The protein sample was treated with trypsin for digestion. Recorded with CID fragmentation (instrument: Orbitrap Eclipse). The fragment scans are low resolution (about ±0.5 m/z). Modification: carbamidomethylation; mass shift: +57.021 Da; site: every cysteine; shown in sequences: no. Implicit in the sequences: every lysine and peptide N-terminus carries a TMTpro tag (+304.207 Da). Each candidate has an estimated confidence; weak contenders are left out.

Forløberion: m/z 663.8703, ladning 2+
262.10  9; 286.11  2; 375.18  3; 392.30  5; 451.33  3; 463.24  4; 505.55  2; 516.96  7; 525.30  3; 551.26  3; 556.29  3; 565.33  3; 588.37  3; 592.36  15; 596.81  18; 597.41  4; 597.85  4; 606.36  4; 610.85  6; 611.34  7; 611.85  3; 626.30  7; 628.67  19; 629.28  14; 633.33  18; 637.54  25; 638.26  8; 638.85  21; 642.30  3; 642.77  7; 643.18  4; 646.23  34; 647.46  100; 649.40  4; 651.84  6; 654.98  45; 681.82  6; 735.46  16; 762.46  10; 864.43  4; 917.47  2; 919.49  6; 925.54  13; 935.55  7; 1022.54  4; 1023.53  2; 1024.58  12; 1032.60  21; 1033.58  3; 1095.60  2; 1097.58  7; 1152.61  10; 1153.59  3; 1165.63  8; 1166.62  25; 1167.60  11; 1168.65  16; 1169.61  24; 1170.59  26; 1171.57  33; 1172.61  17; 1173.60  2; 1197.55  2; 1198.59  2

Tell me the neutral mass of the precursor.
Multiplying (m/z − 1.00728) by 2 gives a neutral mass of 1325.726 Da.

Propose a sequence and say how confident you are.
SAEGLYVQR
Probability: 99%

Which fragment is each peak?
565.33 → y4
735.46 → y6
864.43 → y7
935.55 → y8
392.30 → b1
463.24 → b2
592.36 → b3
649.40 → b4
762.46 → b5
925.54 → b6
1024.58 → b7
1152.61 → b8
286.11 → y2-NH3
917.47 → y8-H2O
654.98 → p-H2O^2+
1153.59 → b8 isotope

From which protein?
Exopolyphosphatase (KY5_4513, A0A291QCU9), residues 232 to 240 (other genes whose proteins hold it: 1).